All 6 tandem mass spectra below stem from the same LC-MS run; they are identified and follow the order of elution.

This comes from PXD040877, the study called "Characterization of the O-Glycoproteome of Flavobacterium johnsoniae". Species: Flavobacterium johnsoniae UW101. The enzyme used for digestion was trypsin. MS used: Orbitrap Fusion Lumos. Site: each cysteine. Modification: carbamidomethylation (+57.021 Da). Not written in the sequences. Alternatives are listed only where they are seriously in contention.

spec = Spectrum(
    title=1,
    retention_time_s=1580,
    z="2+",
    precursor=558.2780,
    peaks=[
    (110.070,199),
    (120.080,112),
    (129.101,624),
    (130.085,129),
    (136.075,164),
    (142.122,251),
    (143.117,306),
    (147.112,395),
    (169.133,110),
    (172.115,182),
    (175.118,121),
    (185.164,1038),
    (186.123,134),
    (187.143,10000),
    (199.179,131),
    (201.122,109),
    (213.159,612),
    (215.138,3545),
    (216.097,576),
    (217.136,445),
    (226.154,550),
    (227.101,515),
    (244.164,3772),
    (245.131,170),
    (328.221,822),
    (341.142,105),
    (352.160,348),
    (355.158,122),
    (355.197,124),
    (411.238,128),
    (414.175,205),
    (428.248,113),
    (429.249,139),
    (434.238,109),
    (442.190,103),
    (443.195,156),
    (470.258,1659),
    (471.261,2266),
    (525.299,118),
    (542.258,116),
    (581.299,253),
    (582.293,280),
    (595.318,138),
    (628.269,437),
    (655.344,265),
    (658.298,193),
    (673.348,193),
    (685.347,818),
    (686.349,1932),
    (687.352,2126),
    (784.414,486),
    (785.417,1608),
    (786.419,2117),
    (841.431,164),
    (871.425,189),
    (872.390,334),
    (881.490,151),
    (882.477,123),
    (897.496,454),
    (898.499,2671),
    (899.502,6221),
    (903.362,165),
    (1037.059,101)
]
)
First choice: MIFEHVDPK
Confidence: fairly high, 90%
Cleavages seen: 5 of 8
Ion assignments:
- imm(H), 110.070
- imm(F), 120.080
- y1-18, 129.101
- y1-17, 130.085
- y1, 147.112
- a2, 217.136
- y2-18, 226.154
- y2, 244.164
- b2, 245.131
- y5, 595.318
- b5, 658.298
- y7, 871.425
- b7, 872.390

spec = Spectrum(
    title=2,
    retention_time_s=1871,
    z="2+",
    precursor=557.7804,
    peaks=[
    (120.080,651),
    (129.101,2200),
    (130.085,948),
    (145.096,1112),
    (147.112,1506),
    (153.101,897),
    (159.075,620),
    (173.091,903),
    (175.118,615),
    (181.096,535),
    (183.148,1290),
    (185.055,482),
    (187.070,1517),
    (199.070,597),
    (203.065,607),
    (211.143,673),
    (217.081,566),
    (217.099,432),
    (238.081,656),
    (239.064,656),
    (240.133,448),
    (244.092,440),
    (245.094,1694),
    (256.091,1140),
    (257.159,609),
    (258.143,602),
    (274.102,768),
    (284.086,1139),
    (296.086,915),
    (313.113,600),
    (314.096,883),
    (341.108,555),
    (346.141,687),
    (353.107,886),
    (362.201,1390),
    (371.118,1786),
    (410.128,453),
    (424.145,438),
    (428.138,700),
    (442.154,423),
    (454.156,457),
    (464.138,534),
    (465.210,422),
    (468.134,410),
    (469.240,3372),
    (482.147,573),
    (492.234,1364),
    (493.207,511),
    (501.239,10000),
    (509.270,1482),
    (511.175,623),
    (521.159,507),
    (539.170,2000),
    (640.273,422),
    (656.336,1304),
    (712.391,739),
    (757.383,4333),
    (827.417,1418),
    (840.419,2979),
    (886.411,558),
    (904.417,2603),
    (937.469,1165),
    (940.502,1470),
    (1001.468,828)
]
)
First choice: LPM[+15.9949]TFFSQK
Confidence: high, 99%
Cleavages seen: 7 of 8
Ion assignments:
- imm(F), 120.080
- y1-18, 129.101
- y1-17, 130.085
- y1, 147.112
- a2, 183.148
- b2, 211.143
- y2-18, 257.159
- y2-17, 258.143
- internal PM[+15.9949]T, 346.141
- y3, 362.201
- y8-64^2, 469.240
- y8-18^2, 492.234
- internal PM[+15.9949]TF, 493.207
- y8^2, 501.239
- y4, 509.270
- internal PM[+15.9949]TFF, 640.273
- y5, 656.336
- y6, 757.383
- y7-64, 840.419
- y7-18, 886.411
- y7, 904.417
- y8-64, 937.469
- y8, 1001.468

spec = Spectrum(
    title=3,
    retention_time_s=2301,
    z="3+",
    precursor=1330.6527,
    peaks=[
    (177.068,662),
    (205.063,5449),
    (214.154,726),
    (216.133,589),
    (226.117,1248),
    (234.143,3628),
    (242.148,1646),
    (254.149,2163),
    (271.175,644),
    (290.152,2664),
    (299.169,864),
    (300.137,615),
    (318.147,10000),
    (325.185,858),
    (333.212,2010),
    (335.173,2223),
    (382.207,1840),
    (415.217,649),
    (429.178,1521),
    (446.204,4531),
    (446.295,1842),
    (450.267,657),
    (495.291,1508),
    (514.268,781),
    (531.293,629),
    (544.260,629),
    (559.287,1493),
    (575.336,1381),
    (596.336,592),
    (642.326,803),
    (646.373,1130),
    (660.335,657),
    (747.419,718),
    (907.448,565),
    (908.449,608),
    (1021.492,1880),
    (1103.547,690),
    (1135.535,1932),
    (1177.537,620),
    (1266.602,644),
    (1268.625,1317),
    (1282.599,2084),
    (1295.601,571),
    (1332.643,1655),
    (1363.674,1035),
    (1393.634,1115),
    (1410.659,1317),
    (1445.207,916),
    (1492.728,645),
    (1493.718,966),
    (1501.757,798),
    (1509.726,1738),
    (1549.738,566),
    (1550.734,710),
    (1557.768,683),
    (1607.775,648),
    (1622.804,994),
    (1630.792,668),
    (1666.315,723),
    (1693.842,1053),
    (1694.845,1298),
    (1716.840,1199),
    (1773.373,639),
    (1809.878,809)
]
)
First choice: M[+15.9949]GLQLTAEEIYSINHHSLKDAIVQFNGGCTAEIVSK
Confidence: high, 99%
Cleavages seen: 19 of 35
Ion assignments:
- a2, 177.068
- b2, 205.063
- internal LQ-28, 214.154
- y2-18, 216.133
- y2, 234.143
- internal LQ, 242.148
- b3-64, 254.149
- a3, 290.152
- internal GLQ, 299.169
- b3-18, 300.137
- b3, 318.147
- y3, 333.212
- b4-64, 382.207
- internal LTAE, 415.217
- b4-17, 429.178
- b4, 446.204
- y4, 446.295
- b5-64, 495.291
- a5, 531.293
- b5, 559.287
- y5, 575.336
- b6-64, 596.336
- b6-18, 642.326
- y6, 646.373
- b6, 660.335
- y7, 747.419
- y8, 907.448
- y8 13C, 908.449
- y10, 1021.492
- y11, 1135.535
- y12, 1282.599
- y13-17, 1393.634
- y13, 1410.659
- y14, 1509.726
- y15, 1622.804
- y16, 1693.842
- y16 13C, 1694.845

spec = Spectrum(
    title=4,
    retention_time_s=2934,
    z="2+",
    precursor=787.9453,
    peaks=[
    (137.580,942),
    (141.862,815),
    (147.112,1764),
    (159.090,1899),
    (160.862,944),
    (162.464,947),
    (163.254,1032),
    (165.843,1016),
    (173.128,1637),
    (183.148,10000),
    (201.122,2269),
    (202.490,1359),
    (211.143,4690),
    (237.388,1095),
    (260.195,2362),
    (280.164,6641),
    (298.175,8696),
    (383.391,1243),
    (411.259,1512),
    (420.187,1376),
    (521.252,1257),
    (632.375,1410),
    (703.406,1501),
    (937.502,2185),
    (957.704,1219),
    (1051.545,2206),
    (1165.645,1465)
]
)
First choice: PLSIINSFASWVLK
Confidence: high, 99%
Cleavages seen: 9 of 13
Ion assignments:
- y1, 147.112
- imm(W), 159.090
- internal LS-28, 173.128
- a2, 183.148
- internal LS, 201.122
- b2, 211.143
- y2, 260.195
- b3-18, 280.164
- b3, 298.175
- b4, 411.259
- internal NSFA, 420.187
- y5, 632.375
- y6, 703.406
- y8, 937.502
- y9, 1051.545

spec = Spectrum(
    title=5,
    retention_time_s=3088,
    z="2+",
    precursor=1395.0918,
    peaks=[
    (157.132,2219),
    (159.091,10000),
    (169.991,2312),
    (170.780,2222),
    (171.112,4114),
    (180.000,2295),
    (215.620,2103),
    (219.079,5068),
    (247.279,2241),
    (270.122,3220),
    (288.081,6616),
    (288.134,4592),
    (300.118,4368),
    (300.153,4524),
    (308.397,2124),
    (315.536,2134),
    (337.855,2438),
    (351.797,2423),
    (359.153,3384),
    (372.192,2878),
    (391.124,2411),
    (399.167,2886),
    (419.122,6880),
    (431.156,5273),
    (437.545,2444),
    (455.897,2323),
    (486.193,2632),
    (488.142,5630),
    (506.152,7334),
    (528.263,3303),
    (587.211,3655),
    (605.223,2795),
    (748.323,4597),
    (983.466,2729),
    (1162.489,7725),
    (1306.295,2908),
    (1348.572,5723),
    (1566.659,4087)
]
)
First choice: AVELDM[+15.9949]DKEDWFAIWTESMGDDVA
Confidence: fairly high, 90%
Cleavages seen: 7 of 23
Ion assignments:
- imm(W), 159.091
- b2, 171.112
- internal GDD, 288.081
- b3, 300.153
- internal SMGD, 391.124
- internal MGDD, 419.122
- internal EDW, 431.156
- b5, 528.263
- b12^2, 748.323
- b9-64, 983.466
- b10, 1162.489
- b11, 1348.572
- b13, 1566.659

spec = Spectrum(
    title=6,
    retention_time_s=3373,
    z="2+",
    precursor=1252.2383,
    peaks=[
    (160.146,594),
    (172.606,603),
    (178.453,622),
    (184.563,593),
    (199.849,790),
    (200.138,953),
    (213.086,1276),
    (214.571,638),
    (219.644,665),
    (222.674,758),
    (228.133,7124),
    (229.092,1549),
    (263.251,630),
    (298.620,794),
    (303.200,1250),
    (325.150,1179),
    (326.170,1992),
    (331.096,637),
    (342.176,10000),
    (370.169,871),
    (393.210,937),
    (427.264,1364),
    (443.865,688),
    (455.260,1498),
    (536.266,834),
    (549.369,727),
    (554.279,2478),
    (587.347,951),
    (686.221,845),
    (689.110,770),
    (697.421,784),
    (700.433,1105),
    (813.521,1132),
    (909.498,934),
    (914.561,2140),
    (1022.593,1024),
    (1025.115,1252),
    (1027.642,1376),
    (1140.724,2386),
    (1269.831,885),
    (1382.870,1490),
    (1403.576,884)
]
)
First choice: INNIPDIIDINKLITLLGNLGVK
Confidence: high, 99%
Cleavages seen: 11 of 22
Ion assignments:
- a2, 200.138
- internal PD, 213.086
- b2, 228.133
- internal NN, 229.092
- y3, 303.200
- b3-17, 325.150
- internal IPD, 326.170
- b3, 342.176
- a4, 427.264
- b4, 455.260
- internal PDIID, 554.279
- y6, 587.347
- y7, 700.433
- y8, 813.521
- y9, 914.561
- y19^2, 1025.115
- y10, 1027.642
- y11, 1140.724
- y13, 1382.870